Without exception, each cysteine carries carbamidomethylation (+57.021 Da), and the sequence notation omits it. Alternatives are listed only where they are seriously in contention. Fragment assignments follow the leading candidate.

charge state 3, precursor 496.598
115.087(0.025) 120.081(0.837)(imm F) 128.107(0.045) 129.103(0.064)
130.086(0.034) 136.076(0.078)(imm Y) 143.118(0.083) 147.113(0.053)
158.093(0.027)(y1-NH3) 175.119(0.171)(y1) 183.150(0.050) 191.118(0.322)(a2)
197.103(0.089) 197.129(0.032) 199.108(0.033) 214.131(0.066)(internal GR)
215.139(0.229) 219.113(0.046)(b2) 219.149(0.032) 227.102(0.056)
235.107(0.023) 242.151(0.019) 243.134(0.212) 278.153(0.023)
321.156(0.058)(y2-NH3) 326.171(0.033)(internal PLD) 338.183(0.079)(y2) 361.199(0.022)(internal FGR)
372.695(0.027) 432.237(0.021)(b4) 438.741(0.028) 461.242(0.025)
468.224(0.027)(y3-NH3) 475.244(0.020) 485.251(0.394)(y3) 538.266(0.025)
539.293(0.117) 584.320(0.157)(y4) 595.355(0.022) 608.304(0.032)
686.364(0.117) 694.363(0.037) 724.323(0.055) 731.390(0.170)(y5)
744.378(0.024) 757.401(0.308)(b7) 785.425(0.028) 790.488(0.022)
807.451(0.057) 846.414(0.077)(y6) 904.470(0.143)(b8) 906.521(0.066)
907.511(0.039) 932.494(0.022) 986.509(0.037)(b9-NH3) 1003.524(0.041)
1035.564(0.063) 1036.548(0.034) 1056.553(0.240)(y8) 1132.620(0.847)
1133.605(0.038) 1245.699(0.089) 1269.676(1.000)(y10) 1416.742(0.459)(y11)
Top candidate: AFGRPLDFVFYR, 99%
Mods: none
Molecular formula: C73H102N18O16
Calculated monoisotopic mass: 1486.7721 Da

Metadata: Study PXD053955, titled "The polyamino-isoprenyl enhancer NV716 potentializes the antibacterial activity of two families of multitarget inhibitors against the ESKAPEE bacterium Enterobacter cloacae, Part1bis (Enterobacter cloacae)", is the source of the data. Organism: Enterobacter cloacae. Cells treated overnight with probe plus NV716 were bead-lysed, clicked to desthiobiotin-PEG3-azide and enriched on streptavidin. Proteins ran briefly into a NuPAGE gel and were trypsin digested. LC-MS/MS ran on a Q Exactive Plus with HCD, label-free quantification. Peptides were generated by digestion with trypsin. Note that the instrument was Q Exactive Plus. Multiply charged fragments may be listed at their singly charged m/z, since the data were charge-deconvoluted.